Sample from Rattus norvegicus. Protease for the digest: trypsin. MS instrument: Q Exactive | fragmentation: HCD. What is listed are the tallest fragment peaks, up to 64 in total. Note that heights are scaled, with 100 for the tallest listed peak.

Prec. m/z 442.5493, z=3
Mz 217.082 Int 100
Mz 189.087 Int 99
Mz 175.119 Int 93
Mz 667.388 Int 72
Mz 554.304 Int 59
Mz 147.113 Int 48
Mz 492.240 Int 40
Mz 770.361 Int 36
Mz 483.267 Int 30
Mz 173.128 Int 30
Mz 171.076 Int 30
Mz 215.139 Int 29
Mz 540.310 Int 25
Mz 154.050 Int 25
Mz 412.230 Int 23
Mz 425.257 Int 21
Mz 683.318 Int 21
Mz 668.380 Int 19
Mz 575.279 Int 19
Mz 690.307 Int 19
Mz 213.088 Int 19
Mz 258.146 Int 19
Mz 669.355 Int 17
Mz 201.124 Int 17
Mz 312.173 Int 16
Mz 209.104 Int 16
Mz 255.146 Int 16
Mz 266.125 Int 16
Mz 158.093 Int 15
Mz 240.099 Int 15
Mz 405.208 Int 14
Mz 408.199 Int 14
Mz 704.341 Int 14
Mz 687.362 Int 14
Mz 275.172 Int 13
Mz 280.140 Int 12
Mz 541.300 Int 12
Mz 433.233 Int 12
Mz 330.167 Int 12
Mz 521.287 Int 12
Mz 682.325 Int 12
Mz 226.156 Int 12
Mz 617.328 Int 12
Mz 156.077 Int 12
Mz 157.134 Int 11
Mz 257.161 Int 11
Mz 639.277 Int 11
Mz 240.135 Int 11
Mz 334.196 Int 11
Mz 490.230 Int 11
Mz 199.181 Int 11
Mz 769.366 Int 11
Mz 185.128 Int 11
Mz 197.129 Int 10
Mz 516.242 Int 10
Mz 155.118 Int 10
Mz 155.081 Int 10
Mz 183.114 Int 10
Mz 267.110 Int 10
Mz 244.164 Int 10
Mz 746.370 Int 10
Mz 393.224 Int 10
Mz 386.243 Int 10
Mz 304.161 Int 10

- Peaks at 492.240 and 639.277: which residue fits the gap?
  Gap: 147.037 | Match: methionine (M) with oxidation | Residue mass: 147.035

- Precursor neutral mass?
  The value is 1324.626 Da, the product of (m/z − 1.00728) and 3.

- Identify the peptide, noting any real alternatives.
  KGTVATEM[+15.9949]STER, probability 99%

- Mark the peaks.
  158.093: y1-NH3, 175.119: y1, 304.161: y2, 386.243: b4, 405.208: y3, 492.240: y4, 540.310: b6-H2O, 541.300: b6-NH3, 575.279: y5-CH4SO, 639.277: y5, 669.355: b7-H2O, 687.362: b7

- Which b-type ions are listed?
  b4 and b7.

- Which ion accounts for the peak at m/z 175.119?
  Assignment for m/z 175.119: y1, i.e. the last residue (R), charge 1+.